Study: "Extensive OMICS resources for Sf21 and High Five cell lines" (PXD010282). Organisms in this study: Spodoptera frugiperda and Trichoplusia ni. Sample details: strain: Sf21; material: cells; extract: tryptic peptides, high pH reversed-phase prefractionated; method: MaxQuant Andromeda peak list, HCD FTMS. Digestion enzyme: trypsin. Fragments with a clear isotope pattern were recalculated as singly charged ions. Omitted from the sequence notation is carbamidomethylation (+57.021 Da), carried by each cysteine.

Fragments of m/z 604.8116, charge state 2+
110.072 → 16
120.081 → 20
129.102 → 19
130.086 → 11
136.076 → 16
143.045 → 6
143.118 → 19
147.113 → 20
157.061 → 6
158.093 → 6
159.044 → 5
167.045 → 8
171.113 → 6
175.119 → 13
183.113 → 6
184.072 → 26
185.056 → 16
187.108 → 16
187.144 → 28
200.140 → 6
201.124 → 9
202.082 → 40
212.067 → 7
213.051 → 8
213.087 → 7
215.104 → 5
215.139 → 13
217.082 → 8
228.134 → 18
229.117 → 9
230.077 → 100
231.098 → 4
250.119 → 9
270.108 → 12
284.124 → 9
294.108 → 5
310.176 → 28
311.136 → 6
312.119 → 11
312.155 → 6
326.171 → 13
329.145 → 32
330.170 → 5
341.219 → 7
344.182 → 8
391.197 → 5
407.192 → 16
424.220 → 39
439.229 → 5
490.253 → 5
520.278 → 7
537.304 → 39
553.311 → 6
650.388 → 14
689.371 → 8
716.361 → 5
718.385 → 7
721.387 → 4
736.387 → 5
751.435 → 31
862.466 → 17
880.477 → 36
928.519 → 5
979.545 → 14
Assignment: NDVETILNYK (prob. 0.99)
Elemental formula: C53H85N13O19
Monoisotopic mass: 1207.6085 Da
Precursor error: +0.1 ppm
Bond coverage: 8 of 9
Observed mass: 1207.609 Da
Residues whose order the peaks leave open: N1-D2
Ion assignments:
230.077  b_2
202.082  a_2
424.220  y_3
537.304  y_4
880.477  y_7
329.145  b_3
751.435  y_6
187.144  int(TI-28)
310.176  y_2
147.113  y_1
129.102  y_1-18
228.134  int(LN)
862.466  y_7-18
407.192  y_3-17
136.076  immonium Y
187.108  int(DV-28)
979.545  y_8
650.388  y_5
326.171  int(ETI-18)
215.139  int(TI)
312.119  b_3-17
130.086  y_1-17
201.124  int(VE-28)
229.117  int(VE)
213.051  b_2-17
344.182  int(ETI)
212.067  b_2-18
520.278  y_4-17
213.087  int(ET-18)
341.219  int(ILN)
200.140  int(LN-28)
311.136  b_3-18
391.197  int(LNY)
215.104  int(DV)
231.098  int(ET)